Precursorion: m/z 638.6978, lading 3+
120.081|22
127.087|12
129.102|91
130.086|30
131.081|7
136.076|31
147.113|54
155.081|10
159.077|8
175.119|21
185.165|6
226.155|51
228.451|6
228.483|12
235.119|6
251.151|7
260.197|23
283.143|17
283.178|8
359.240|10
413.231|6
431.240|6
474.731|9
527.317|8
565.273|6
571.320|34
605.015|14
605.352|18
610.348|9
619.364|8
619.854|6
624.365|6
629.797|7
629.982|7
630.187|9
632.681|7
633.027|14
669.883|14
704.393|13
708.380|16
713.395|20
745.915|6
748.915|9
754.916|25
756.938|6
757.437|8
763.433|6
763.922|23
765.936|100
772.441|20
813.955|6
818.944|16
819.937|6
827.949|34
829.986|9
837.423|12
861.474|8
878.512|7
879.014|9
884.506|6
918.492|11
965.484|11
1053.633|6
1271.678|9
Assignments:
y(1) +K 147.113
y(2) +I 260.197
y(8) 861.474
y(8)++ 431.240
y(9) +G 918.492
y(14)++ 765.936
y(15)++ +K 829.986
y(16)++ +P 878.512
y(17)+++ +G 605.015
b(2) +TG 159.077
b(10) 1053.633
b(10)++ 527.317
b(12)++ +PS 619.364
b(13)++ +T 669.883
b(14)++ +S 713.395
b(15)++ +T 763.922
b(16)++ +Q 827.949
b(17)++ +I 884.506
y(1)-H2O 129.102
y(1)-NH3 130.086
y(14)-H2O++ 756.938
y(14)-NH3++ 757.437
b(12)-H2O++ 610.348
b(14)-H2O++ 704.393
b(15)-H2O++ 754.916
b(16)-H2O++ 818.944
a(2) 131.081
precursor-NH3+++ 633.027
int GP-CO 127.087
int GP 155.081
int PK 226.155
int GPK 283.178
imm. F 120.081
y(17)+++ iso1 605.352
y(16)++ iso1 879.014
Peptide call: TGPKPVRFLGPSTSTQIK
Confidence in the match: 0.99
Elemental formula: C86H144N24O25 | Theoretical neutral mass: 1913.0734 Da | Mass error: -1.0 ppm | Bond coverage: 12 of 17 | Protein: BTB/POZ domain-containing protein KCTD18 (KCTD18, Q6PI47) | Residues: 271-288 | Taxon: Homo sapiens | Order taken from the database: P5-L9, P11-S12

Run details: The sample derives from Homo sapiens. Sample details: strain: HEK-293T; material: nuclear extract; extract: mNeonGreen-Trap immunoprecipitation. Digest: trypsin. Data were collected with HCD fragmentation on Orbitrap Exploris 480.